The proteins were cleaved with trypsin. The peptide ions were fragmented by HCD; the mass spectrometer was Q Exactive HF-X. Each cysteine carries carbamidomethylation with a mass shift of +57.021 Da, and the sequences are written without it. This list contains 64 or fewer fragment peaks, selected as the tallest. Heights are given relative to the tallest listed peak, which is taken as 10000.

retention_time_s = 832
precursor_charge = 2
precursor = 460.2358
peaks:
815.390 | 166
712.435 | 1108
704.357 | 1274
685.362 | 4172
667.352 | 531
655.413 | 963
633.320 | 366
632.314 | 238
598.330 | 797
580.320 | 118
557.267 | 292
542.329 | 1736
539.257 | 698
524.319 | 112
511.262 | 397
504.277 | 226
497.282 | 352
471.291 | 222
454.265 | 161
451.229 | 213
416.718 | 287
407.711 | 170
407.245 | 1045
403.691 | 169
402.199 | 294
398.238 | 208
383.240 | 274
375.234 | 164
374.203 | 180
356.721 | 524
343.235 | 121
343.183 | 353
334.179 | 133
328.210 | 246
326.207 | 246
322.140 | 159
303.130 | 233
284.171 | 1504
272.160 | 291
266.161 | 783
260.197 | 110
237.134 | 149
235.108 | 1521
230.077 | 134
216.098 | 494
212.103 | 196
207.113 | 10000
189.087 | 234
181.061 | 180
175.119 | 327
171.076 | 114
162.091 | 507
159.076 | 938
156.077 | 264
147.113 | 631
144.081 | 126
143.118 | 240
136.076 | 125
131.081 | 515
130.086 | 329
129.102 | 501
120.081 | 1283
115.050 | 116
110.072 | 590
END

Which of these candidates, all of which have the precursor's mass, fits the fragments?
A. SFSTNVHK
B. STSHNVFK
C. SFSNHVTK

SFSTNVHK, listed as A.

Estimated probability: 99%
Annotated peaks:
H immonium 110.072
F immonium 120.081
y1-18 129.102
y1-17 130.086
y1 147.113
internal-ST-18 171.076
internal-ST 189.087
a2 207.113
internal-TN 216.098
b2 235.108
internal-VH 237.134
y2-18 266.161
y2 284.171
internal-STN 303.130
b3 322.140
y6-18^2 334.179
y6^2 343.183
y3 383.240
internal-STNV 402.199
y7-18^2 407.711
y7^2 416.718
parent-18^2 451.229
y4 497.282
y5-18 580.320
y5 598.330
y6-18 667.352
y6 685.362